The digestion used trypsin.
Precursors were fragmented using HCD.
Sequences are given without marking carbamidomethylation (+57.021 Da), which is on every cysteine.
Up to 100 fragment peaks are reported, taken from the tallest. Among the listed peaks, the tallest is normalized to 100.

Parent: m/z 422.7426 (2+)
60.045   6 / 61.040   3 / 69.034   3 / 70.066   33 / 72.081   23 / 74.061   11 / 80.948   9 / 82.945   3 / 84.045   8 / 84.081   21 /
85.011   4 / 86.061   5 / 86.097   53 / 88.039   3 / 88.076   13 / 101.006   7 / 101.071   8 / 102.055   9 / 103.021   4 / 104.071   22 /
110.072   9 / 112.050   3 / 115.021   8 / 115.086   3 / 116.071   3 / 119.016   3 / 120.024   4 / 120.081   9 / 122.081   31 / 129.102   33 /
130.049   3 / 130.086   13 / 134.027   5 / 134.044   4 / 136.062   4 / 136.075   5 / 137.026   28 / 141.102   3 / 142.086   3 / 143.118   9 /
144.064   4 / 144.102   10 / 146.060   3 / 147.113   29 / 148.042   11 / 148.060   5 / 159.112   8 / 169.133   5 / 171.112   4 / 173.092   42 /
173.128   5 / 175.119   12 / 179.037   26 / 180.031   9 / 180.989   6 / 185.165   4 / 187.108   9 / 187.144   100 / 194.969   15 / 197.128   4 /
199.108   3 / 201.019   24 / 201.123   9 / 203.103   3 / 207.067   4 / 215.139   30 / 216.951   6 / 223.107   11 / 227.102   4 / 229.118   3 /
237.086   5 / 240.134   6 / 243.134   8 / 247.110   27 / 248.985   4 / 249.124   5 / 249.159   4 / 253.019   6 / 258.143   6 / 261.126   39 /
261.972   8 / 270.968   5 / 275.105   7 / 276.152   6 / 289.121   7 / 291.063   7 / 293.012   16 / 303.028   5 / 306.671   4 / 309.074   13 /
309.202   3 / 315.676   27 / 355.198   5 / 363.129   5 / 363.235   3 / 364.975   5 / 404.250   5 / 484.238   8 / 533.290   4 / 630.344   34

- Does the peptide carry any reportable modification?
  No.

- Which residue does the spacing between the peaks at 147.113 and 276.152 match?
  gap=129.039; residue=glutamate (E); residue mass=129.043

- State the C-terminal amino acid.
  Lysine [K].

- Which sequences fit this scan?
  TLPEKEK [95%]

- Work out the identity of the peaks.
  147.113 [y1]; 276.152 [y2]; 404.250 [y3]; 533.290 [y4]; 630.344 [y5]; 315.676 [y5²⁺]; 215.139 [b2]; 129.102 [y1-H2O]; 130.086 [y1-NH3]; 258.143 [y2-H2O]; 306.671 [y5-H2O²⁺]; 197.128 [b2-H2O]; 74.061 [a1]; 187.144 [a2]; 355.198 [internal PEK]; 484.238 [internal PEKE]; 70.066 [imm P]; 84.045 [imm E-H2O]; 84.081 [imm K-NH3]; 86.097 [imm L/I]; 102.055 [imm E]